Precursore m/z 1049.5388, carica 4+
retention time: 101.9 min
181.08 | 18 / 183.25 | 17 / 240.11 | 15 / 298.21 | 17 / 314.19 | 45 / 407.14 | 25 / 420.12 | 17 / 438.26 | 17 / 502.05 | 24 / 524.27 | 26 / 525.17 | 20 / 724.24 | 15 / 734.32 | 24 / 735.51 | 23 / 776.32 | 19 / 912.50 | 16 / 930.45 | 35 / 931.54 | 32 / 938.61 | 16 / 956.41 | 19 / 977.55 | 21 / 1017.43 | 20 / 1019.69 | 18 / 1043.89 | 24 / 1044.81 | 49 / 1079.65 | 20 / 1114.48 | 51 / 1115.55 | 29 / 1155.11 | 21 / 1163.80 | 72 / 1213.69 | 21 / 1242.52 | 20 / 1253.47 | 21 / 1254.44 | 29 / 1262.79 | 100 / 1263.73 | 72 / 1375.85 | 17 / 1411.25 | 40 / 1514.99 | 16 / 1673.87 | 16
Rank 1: QNAPIPLPVPFSLPTVPTPAAPTSEPSTTTAPEEEKPEEK
Posterior probability: 0.90
Formula: C188H296N44O64; Precursor error: +0.0 ppm; Share of listed intensity explained: 54%; Cleavages seen: 11 of 39; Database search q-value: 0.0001; Source protein: UV excision repair protein RAD23 (rad23b.L, Q505M5); Location: 114-153; Precursor neutral mass: 4194.126 Da
Ions assigned: y8 = 1017.43, y9 = 1114.48, y19++ = 1043.89, y20++ = 1079.65, y22++ = 1163.80, y22+++ = 776.32, y24++ = 1262.79, y27++ = 1411.25, b3 = 314.19, b5 = 524.27, b7 = 734.32, b9 = 930.45, b20++ = 1019.69, y32-H2O++ = 1673.87, b9-H2O = 912.50, precursor-H2O++++ = 1044.81, y9 iso1 = 1115.55

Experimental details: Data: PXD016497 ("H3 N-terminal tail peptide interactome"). The sample comes from Xenopus laevis. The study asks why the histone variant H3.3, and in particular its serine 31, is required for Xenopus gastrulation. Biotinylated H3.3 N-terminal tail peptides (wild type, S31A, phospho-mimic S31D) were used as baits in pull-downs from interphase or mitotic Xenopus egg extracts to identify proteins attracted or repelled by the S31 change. The sample: material: egg extract; extract: biotinylated H3.3 N-terminal tail peptide pull-down, streptavidin beads. Proteolysis was carried out with trypsin. The mass spectrometer used was Orbitrap Fusion, with HCD as the fragmentation method. Fragments were measured at unit resolution, so match them within 0.5 m/z.